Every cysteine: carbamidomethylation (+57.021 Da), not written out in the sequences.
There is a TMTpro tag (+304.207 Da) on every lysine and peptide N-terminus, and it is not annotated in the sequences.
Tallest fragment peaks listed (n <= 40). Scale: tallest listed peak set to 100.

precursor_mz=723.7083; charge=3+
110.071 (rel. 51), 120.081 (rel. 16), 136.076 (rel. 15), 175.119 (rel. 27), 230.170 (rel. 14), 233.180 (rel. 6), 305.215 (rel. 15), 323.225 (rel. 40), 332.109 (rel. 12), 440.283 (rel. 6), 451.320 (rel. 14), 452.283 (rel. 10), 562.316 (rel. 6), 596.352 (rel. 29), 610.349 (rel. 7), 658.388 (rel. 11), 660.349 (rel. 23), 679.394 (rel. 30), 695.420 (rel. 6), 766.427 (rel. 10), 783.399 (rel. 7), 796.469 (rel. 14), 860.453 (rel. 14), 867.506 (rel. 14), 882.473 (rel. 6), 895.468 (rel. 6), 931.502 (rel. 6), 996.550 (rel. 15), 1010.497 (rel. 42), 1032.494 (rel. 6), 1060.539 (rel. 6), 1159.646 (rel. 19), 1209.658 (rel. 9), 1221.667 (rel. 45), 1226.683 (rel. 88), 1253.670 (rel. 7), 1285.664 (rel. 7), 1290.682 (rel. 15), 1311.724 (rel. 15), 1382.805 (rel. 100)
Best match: SSTVSEDVEATVPM[+15.9949]LQR (0.99)
Error: +3.5 ppm | Share of listed intensity explained: 33% | Precursor neutral mass: 2168.103 Da
Annotated peaks:
175.119 → y1
660.349 → y5
931.502 → y8
1060.539 → y9
679.394 → b4
766.427 → b5
895.468 → b6
1010.497 → b7
596.352 → y5-CH4SO
695.420 → y6-CH4SO
796.469 → y7-CH4SO
867.506 → y8-CH4SO
996.550 → y9-CH4SO
562.316 → b3-H2O
332.109 → int SED
305.215 → intact tag

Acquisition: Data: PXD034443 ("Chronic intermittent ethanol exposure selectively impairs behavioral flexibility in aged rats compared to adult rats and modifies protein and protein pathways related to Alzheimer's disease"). The analysed material came from Rattus norvegicus. Recorded for this sample: material: hippocampus; time: young adult (8 weeks old at start); tmt mix: ethanol gavage and water gavage rats; fraction: 12. The proteins were cleaved with trypsin. Instrument used: Q Exactive HF.